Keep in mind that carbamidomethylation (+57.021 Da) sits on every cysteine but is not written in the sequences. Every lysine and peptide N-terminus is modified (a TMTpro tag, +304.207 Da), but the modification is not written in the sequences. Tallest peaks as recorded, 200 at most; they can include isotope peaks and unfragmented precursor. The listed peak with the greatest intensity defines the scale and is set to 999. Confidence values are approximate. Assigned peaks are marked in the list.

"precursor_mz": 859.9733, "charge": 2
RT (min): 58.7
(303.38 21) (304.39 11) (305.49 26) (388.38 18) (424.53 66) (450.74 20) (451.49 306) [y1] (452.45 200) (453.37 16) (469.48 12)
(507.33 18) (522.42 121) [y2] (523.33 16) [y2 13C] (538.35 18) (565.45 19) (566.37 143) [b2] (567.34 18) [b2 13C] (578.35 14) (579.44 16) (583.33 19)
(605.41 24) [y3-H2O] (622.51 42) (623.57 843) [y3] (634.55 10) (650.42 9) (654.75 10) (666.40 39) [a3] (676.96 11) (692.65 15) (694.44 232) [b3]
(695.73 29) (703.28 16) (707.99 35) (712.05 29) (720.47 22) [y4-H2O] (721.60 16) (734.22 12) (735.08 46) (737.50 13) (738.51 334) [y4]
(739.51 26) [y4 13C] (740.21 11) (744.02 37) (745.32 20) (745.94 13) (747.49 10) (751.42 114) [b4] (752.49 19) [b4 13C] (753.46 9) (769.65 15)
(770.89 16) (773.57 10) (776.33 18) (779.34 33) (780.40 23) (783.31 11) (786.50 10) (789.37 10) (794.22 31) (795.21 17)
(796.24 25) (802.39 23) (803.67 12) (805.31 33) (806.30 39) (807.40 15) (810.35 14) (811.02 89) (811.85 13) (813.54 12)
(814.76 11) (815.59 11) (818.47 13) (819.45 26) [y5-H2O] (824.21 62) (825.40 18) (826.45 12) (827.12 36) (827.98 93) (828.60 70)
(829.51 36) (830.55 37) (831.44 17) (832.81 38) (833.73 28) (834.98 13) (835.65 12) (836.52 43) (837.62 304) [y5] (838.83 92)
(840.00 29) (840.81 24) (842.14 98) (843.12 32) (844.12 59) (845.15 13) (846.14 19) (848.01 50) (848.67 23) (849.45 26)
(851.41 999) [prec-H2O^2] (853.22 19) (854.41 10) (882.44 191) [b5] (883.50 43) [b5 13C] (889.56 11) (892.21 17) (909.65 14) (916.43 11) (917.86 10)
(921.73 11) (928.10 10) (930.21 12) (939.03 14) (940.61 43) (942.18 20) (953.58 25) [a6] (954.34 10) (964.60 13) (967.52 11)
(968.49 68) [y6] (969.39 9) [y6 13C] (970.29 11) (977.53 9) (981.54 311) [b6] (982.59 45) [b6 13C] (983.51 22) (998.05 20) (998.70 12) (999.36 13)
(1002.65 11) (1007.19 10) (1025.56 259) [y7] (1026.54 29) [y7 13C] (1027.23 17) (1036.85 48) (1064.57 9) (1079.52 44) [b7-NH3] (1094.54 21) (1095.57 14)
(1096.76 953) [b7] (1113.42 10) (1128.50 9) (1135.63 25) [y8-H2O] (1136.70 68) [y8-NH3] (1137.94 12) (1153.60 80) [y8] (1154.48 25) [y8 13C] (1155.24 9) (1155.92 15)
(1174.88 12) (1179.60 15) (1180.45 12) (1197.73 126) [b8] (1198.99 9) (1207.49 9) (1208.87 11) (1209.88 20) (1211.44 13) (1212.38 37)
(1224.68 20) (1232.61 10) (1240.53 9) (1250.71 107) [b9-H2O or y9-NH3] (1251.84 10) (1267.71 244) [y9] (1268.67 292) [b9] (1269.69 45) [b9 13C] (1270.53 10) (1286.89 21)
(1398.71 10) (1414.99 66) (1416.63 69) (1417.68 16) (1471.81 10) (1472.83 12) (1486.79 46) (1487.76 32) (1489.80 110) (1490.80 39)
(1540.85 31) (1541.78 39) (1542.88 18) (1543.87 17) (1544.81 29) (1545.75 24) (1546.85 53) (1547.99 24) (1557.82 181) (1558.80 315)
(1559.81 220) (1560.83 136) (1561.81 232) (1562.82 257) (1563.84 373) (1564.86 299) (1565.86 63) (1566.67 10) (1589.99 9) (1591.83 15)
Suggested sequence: FNQGMVDTAK - confident, 99%
Chemical formula: C63[13C]14H125N15[15N]4O22S
Error: +0.1 ppm
Matched intensity: 53%
Bond coverage: 9 of 9
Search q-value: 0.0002
From protein: Protein disulfide isomerase CRELD2 (CRELD2, Q6UXH1)
Residues: 41-50
Organism: Homo sapiens
Order not shown by the fragments: none

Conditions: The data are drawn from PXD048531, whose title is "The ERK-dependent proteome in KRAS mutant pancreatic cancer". Sample species: Homo sapiens. Proteolysis: trypsin. Instrument = Orbitrap Fusion Lumos; fragmentation = CID. Fragment masses are of low resolution, good to about 0.5 m/z.